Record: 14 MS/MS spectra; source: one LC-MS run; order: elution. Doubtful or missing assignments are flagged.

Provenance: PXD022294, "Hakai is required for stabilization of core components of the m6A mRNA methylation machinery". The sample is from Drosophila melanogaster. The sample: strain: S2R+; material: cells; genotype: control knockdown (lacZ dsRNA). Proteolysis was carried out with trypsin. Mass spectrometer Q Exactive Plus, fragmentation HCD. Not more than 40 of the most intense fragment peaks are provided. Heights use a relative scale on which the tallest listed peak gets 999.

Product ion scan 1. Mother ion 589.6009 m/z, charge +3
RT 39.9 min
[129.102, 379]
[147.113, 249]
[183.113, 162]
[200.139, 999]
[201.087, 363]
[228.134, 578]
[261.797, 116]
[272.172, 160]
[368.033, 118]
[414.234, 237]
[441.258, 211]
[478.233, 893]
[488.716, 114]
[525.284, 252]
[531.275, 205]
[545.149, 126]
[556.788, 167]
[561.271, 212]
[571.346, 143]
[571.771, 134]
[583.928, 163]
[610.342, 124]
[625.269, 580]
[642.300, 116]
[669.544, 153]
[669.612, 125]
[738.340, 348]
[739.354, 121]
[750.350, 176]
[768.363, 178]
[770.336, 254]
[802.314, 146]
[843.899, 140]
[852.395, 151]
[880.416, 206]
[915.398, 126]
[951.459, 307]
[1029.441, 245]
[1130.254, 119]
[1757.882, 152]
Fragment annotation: y1 147.113, y5 625.269, y7 852.395, y13^2 770.336, b2 228.134, b7 768.363, b8 915.398, b9 1029.441, b10^2 571.771, y1-18 129.102, b7-18 750.350, a2 200.139, precursor-17^3 583.928
Proposed sequence: NISHSQTM(+15.99)NIMPM(+31.99)SK
Confidence: 0.20
Close rivals: NISHSQTM(+15.99)NIM(+31.99)PMSK (0.20); another sequence or form (0.60)
Measured neutral mass: 1765.781 Da

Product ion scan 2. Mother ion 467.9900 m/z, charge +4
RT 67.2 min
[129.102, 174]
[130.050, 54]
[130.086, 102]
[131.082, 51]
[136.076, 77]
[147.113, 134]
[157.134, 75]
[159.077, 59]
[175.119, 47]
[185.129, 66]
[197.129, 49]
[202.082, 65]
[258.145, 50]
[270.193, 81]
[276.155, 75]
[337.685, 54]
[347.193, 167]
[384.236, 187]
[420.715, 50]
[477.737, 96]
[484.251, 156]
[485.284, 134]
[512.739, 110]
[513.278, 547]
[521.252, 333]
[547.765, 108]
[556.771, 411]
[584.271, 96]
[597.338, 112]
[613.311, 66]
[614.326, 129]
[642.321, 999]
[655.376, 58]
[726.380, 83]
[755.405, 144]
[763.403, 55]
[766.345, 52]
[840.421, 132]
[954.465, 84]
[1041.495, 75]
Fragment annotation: y1 147.113, y2 276.155, y3 347.193, y4 484.251, y5 597.338, y6 726.380, y7 840.421, y7^2 420.715, y8 954.465, y8^2 477.737, y9 1041.495, y9^2 521.252, y10^2 556.771, y11^2 613.311, b2 270.193, b3 384.236, b4 513.278, b5 642.321, b6 755.405, y1-18 129.102, y1-17 130.086, y2-18 258.145, y9-17^2 512.739, y10-18^2 547.765, a4 485.284, a5 614.326, internal AS-28 131.082, internal IA-28 157.134, internal AS 159.077, internal IA 185.129, internal SN 202.082
Proposed sequence: RLNEEIASNNELHAEK at M+2
Confidence: 0.99
Close rivals: -
Bond coverage: 14 of 15 | Protein: non-specific serine/threonine protein kinase (sti, M9PI41) | Organism: Drosophila melanogaster | Measured neutral mass: 1867.931 Da (M+2 peak)

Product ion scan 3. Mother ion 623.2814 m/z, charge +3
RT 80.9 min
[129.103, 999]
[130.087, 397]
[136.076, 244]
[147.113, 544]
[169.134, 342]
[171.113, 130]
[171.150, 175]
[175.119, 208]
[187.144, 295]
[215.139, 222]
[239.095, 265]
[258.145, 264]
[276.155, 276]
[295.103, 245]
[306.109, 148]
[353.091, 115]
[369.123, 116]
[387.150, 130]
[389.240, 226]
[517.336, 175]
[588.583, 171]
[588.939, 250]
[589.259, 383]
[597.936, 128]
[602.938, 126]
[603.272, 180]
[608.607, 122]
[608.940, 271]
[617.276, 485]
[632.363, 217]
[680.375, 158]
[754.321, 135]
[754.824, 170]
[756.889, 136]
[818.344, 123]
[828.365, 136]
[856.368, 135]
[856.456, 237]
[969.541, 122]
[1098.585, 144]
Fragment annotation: y1 147.113, y2 276.155, y3 389.240, y4 517.336, y5 632.363, b2 215.139, y1-18 129.103, y1-17 130.087, y2-18 258.145, y11-18^2 754.321, y12-18^2 818.344, a2 187.144, precursor-18^3 617.276, imm(Y) 136.076, y11-18^2 M+1 754.824
Proposed sequence: LTQEYKEYQDKLEK and an iron(III) ion in place of three protons (+52.911 Da), position not fixed by the fragments
Confidence: 0.40
Close rivals: another sequence or form (0.60)
Measured neutral mass: 1866.822 Da

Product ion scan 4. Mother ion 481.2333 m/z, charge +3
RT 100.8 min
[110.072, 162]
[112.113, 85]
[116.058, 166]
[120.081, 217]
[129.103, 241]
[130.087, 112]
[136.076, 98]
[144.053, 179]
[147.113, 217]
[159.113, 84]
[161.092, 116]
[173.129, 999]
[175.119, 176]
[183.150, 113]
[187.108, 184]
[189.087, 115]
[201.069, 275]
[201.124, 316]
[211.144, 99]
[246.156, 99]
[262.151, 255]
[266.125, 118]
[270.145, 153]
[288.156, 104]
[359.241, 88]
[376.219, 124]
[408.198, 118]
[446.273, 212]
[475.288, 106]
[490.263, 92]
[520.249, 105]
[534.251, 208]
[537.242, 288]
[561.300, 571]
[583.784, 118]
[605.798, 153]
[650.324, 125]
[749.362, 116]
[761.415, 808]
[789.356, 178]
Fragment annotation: y1 175.119, y2 246.156, y3 359.241, y4 446.273, y5 561.300, y6 789.356, b2 266.125, b4 408.198, b5 537.242, b6 650.324, imm(H) 110.072
Proposed sequence: HQAAELC(+125.05)DSLAR at M+3
Confidence: 0.99
Close rivals: -
Bond coverage: 9 of 11 | Protein: tRNA (32-2'-O)-methyltransferase regulator THADA (THADA, Q9VWB9) | Organism: Drosophila melanogaster | Measured neutral mass: 1440.678 Da (M+3 peak)

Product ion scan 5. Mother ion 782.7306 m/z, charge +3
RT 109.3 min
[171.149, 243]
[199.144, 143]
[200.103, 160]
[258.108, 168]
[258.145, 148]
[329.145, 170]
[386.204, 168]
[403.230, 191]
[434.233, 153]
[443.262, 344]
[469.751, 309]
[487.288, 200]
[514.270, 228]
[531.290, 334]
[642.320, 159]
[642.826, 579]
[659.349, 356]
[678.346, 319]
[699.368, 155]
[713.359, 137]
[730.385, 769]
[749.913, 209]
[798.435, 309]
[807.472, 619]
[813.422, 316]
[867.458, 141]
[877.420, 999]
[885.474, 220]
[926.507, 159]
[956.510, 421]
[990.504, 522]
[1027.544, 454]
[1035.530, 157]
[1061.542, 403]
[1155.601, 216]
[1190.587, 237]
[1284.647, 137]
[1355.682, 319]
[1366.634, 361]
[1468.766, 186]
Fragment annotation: y3 403.230, y4 531.290, y5 659.349, y6 730.385, y7 877.420, y8 990.504, y9 1061.542, y10 1190.587, b5 487.288, b7 699.368, b8 798.435, b9 885.474, b10 956.510, b11 1027.544, b11^2 514.270, b12 1155.601, b13 1284.647, b13^2 642.826, b14 1355.682, b14^2 678.346, b15 1468.766, y2-17 258.145, y3-17 386.204, y5-17 642.320, y6-17 713.359, y7-64 813.422, y8-64 926.507, b9-18 867.458, b9-18^2 434.233, b10-18^2 469.751, internal AQ 200.103, internal QE 258.108, internal AQE 329.145
Proposed sequence: KALSSPDVSAAQEAIM(+15.99)AQQQQK at M+1
Confidence: 0.99
Close rivals: -
Bond coverage: 14 of 21 | Protein: Lysine-specific demethylase 5 (Kdm5, Q9VMJ7) | Organism: Drosophila melanogaster | Measured neutral mass: 2345.170 Da (M+1 peak)

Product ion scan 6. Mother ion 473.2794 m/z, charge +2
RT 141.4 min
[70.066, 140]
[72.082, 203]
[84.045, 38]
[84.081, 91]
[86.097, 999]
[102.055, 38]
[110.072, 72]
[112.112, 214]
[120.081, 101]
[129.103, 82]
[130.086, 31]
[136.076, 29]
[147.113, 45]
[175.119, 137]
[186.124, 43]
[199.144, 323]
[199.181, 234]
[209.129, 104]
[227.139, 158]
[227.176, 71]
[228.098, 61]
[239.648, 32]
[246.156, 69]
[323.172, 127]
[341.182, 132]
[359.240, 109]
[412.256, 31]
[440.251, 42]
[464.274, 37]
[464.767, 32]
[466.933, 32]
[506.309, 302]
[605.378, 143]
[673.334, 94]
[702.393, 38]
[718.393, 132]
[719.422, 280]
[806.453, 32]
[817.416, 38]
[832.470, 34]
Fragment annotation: y1 175.119, y2 246.156, y3 359.240, y4 506.309, y5 605.378, y6 719.422, y7 806.453, b2 227.139, b3 341.182, b4 440.251, y6-17 702.393, b2-18 209.129, b3-18 323.172, a1 112.112, a2 199.144, a4 412.256, precursor-18^2 464.274, precursor-17^2 464.767, imm(V) 72.082, imm(L/I) 86.097, imm(F) 120.081
Proposed sequence: (+26.02)-LSNVFLAR
Confidence: 0.85
Close rivals: another sequence or form (0.15)
Bond coverage: 7 of 7 | Measured neutral mass: 944.544 Da

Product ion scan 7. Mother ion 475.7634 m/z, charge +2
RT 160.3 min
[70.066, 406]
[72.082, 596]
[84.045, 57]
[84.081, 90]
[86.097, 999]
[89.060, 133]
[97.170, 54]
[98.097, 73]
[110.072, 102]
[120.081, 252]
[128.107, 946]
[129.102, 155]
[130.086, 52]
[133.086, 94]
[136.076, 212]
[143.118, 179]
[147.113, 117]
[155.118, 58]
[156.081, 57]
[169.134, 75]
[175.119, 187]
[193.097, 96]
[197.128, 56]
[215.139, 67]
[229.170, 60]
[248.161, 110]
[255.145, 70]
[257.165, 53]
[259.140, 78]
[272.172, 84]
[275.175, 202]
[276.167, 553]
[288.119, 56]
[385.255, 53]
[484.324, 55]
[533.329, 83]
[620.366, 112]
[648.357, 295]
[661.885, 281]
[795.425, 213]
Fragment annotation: y1 147.113, y2 248.161, y5 533.329, y6 648.357, y7 795.425, y1-18 129.102, y1-17 130.086, a1 128.107, a2 275.175, internal LT-18 197.128, internal LT 215.139, internal DTA 288.119, imm(K-17) 84.081, imm(L/I) 86.097, imm(F) 120.081
Proposed sequence: (+42.01)-IFDTALTK
Confidence: 0.75
Close rivals: another sequence or form (0.25)
Measured neutral mass: 949.512 Da

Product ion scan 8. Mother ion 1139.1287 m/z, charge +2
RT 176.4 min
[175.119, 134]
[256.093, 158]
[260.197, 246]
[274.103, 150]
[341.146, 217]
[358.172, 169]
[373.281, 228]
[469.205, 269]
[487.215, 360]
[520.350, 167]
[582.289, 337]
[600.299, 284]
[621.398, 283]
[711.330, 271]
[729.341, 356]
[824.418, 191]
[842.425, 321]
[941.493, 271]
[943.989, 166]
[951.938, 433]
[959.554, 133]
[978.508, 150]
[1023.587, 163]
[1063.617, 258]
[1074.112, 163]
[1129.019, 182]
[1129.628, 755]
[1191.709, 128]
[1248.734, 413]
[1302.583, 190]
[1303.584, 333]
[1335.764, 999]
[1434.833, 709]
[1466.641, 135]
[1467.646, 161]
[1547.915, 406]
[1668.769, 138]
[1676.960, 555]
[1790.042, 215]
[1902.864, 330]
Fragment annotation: y2 260.197, y3 373.281, y4 520.350, y5 621.398, y9 1063.617, y10 1191.709, y11 1248.734, y12 1335.764, y13 1434.833, y14 1547.915, y15 1676.960, y16 1790.042, y17^2 959.554, y19^2 1023.587, y20^2 1074.112, b5 487.215, b6 600.299, b7 729.341, b8 842.425, b9 941.493, b4-18 341.146, b5-18 469.205, b6-18 582.289, b7-18 711.330, b8-18 824.418, precursor-18^2 1129.628, internal TGAQ 358.172
Proposed sequence: ETGAQIEIVSGKNQSLTFLIK at M+1
Confidence: 0.99
Close rivals: -
Bond coverage: 15 of 20 | Protein: Drosophila dodeca-satellite protein 1 (Dp1, Q9U982) | Organism: Drosophila melanogaster | Measured neutral mass: 2276.243 Da (M+1 peak)

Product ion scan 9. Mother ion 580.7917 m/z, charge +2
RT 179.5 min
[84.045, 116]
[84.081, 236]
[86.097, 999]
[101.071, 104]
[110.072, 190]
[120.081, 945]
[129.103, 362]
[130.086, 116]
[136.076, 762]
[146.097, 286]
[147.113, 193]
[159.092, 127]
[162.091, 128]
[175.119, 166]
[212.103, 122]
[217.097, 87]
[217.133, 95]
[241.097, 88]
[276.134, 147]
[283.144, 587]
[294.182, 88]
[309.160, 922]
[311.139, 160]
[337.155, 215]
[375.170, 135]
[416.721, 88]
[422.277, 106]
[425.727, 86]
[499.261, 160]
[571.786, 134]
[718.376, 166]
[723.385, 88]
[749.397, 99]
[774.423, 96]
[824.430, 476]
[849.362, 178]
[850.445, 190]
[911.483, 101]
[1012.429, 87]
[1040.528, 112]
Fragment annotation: no ion series assigned
Proposed sequence: no peptide assigned
Measured neutral mass: 1159.569 Da

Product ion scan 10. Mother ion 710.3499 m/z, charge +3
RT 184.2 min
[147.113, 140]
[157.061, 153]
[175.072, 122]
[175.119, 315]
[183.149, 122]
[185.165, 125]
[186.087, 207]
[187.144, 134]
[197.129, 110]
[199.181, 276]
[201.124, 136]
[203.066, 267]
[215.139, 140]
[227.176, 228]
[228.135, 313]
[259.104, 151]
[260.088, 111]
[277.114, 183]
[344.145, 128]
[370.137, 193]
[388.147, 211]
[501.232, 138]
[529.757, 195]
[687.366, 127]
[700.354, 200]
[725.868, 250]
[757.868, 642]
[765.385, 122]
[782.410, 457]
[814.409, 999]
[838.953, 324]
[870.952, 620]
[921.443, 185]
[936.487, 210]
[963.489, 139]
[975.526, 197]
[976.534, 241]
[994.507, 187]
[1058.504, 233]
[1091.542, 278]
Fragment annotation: y1 175.119, y7 921.443, y8 1058.504, y8^2 529.757, y11^2 700.354, y12^2 757.868, y13^2 814.409, y14^2 870.952, y16^2 963.489, b2 203.066, b3 260.088, b4 388.147, b5 501.232, y8-64 994.507, y12-64^2 725.868, y13-64^2 782.410, y14-64^2 838.953, b4-18 370.137, a2 175.072, internal GQ 186.087, internal LT-28 187.144, internal LT-18 197.129, internal LL-28 199.181, internal LT 215.139, internal LL 227.176, internal LDD 344.145
Proposed sequence: SDGQLLDDLLHEQQLTM(+15.99)R at M+1
Confidence: 0.99
Close rivals: -
Bond coverage: 9 of 17 | Measured neutral mass: 2128.028 Da (M+1 peak)

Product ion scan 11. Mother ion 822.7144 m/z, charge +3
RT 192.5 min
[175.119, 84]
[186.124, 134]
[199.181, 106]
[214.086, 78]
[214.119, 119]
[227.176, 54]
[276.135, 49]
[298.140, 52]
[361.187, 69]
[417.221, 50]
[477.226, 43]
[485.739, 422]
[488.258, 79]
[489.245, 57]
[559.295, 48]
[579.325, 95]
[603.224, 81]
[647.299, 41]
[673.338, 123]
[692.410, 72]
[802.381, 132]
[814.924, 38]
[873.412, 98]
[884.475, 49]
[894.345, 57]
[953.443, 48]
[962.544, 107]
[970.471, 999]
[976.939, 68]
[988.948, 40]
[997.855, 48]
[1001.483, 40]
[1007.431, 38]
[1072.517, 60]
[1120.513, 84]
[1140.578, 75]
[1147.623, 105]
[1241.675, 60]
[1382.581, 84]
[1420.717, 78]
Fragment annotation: y1 175.119, y3 417.221, y4 488.258, y5 559.295, y6 673.338, y7 802.381, y8 873.412, y9 970.471, y9^2 485.739, y11 1140.578, y18^2 988.948, b2 214.119, b3 361.187, b4 489.245, b12 1382.581, y9-17 953.443, y9-17^2 477.226, a2 186.124, internal FQ 276.135, internal PAE 298.140, internal PM(+15.99)GWD 603.224
Proposed sequence: NVFQPM(+15.99)GWDSFGLPAENAANQR at M+1
Confidence: 0.75
Close rivals: NVFQPMGW(+15.99)DSFGLPAENAANQR at M+1 (0.20)
Protein: leucine--tRNA ligase (LeuRS-m, Q9VZ82) | Organism: Drosophila melanogaster | Measured neutral mass: 2465.121 Da (M+1 peak)

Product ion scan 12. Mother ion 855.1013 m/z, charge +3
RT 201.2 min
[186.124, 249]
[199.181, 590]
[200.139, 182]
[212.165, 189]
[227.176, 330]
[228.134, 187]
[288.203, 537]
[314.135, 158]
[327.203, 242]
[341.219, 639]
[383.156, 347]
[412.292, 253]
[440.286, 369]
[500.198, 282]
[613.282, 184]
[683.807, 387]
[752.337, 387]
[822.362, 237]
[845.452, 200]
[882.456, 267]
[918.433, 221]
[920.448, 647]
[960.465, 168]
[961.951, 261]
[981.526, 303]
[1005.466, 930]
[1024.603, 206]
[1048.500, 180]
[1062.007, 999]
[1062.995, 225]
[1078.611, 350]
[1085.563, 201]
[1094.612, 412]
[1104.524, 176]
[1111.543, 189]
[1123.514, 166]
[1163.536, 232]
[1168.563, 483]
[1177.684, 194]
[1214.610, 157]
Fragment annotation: y2 288.203, y8 920.448, y9 1048.500, y10 1163.536, y16^2 918.433, y17^2 961.951, y18^2 1005.466, y19^2 1062.007, y20^2 1111.543, y21^2 1168.563, b2 227.176, b3 341.219, b4 440.286, a2 199.181, a4 412.292, internal LN-28 200.139, internal LN 228.134, internal LNV 327.203
Proposed sequence: LLNVISSGENMLKDQPFASDDIR at M+1
Confidence: 0.90
Close rivals: -
Bond coverage: 10 of 22 | Protein: Spectrin alpha chain (alpha-Spec, P13395) | Organism: Drosophila melanogaster | Measured neutral mass: 2562.282 Da (M+1 peak)

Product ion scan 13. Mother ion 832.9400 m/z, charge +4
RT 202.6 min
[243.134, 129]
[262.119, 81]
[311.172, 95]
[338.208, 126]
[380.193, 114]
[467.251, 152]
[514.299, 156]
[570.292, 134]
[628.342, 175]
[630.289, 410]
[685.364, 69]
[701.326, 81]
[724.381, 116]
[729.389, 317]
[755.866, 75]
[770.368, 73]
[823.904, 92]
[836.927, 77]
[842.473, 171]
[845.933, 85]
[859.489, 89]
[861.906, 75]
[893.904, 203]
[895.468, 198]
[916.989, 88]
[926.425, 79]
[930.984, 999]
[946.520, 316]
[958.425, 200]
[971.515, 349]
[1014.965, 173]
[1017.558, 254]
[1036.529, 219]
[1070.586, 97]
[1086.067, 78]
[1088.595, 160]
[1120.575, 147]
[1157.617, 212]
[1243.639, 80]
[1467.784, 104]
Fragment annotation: y4 514.299, y5 628.342, y6 729.389, y7 842.473, y8 971.515, y9 1070.586, y10 1157.617, y13 1467.784, b12^2 685.364, b15^2 845.933, b16^2 895.468, b17^2 930.984, b19^2 1036.529, b20^2 1086.067, b20^3 724.381, b23^2 1243.639, b15-18^2 836.927, b21-18^2 1120.575, internal EL 243.134, internal PNV 311.172
Proposed sequence: TREEVRPGSPFISFSVAPNVSVELTNPIER at M+1
Confidence: 0.90
Close rivals: -
Bond coverage: 12 of 29 | Measured neutral mass: 3327.731 Da (M+1 peak)

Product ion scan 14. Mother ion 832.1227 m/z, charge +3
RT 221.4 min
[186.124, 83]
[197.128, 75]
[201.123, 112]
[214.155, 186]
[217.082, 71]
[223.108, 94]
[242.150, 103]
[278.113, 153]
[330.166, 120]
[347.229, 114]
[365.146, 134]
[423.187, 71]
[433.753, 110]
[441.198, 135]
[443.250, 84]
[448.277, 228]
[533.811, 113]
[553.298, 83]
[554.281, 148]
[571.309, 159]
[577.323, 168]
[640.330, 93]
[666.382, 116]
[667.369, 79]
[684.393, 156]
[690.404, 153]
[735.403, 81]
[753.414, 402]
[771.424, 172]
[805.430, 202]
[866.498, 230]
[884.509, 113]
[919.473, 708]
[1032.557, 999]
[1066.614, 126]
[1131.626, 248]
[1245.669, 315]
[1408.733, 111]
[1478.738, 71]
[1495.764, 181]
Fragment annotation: y3 347.229, y4 448.277, y5 577.323, y6 690.404, y7 805.430, y8 919.473, y9 1032.557, y10 1131.626, y11 1245.669, y12 1408.733, y13 1495.764, b2 242.150, b5 571.309, b6 684.393, b7 771.424, b8 884.509, y13-17 1478.738, b4-17 441.198, b5-18 553.298, b5-17 554.281, b6-18 666.382, b6-17 667.369, b7-18 753.414, b8-18 866.498, b10-18 1066.614, a2 214.155, internal IS 201.123, internal SE 217.082, internal YN 278.113, internal ISE 330.166, internal SYN 365.146, internal ISEL 443.250
Proposed sequence: QISELISILSYNVLNDIETSLK at M+2
Confidence: 0.99
Close rivals: -
Bond coverage: 16 of 21 | Protein: E3 ubiquitin-protein ligase hyd (hyd, P51592) | Organism: Drosophila melanogaster | Measured neutral mass: 2493.346 Da (M+2 peak)